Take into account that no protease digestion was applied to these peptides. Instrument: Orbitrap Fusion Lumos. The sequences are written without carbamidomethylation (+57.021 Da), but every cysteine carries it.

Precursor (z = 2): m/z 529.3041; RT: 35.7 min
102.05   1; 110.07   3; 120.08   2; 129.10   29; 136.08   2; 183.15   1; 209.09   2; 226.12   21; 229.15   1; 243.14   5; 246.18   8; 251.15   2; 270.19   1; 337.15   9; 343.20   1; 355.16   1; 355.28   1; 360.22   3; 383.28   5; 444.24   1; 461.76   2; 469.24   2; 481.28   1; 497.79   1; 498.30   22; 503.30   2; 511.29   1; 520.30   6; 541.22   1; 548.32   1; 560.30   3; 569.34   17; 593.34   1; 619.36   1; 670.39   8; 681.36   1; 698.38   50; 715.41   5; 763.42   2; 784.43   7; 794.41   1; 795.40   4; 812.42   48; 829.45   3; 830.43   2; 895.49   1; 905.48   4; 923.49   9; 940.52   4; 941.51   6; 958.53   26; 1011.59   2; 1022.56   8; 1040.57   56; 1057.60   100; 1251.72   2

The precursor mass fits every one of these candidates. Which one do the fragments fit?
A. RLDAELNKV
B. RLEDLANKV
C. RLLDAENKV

Answer: C
The b and y ions that match come to 6 for A, 6 for B and 10 for C.

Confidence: 99%
Matched peaks: 102.05 immonium E; 229.15 y2-NH3; 246.18 y2; 270.19 b2; 343.20 y3-NH3; 355.28 a3; 360.22 y3; 383.28 b3; 461.76 b8-H2O++; 481.28 b4-NH3; 498.30 b4; 520.30 p-H2O++; 560.30 y5; 569.34 b5; 670.39 a6; 681.36 b6-NH3; 698.38 b6; 784.43 a7; 794.41 b7-H2O; 795.40 b7-NH3; 812.42 b7; 923.49 b8-NH3; 940.52 b8; 1057.60 p